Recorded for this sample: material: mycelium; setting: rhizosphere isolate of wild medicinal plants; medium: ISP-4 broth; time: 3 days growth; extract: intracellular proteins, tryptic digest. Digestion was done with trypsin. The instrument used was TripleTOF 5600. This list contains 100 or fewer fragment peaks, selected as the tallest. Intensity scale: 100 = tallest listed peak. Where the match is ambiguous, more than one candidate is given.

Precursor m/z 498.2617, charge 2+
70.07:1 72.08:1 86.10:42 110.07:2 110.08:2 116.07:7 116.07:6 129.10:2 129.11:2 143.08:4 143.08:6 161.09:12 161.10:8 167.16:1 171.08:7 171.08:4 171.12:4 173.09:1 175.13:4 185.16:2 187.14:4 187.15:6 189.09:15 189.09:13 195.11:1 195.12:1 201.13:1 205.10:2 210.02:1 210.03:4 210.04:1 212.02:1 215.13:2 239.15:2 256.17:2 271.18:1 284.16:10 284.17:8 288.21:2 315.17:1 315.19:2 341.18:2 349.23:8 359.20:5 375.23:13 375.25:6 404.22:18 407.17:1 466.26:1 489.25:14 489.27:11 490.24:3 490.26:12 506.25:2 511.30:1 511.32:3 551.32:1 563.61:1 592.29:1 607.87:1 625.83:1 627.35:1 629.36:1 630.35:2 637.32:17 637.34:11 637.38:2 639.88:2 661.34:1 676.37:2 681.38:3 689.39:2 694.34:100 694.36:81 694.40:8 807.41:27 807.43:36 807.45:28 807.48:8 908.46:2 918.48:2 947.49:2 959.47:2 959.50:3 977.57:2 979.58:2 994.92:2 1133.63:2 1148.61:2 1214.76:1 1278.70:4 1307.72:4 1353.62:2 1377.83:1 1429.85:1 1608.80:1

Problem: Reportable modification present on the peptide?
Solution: The answer is no.

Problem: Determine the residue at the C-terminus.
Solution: Arginine (R).

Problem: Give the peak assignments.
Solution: {"y6": 694.34, "L/I immonium": 86.10, "y7": 807.43, "y7^2": 404.22, "b2": 189.09, "prec-18^2": 489.25, "y3": 375.23, "y4": 490.26, "a2": 161.09, "y5": 637.34, "b3-18": 284.16, "b2-18": 171.08, "b4": 359.20, "b4-18": 341.18, "b5": 506.25, "y2-17": 271.18}

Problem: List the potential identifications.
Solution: STIGFDSLR (99%)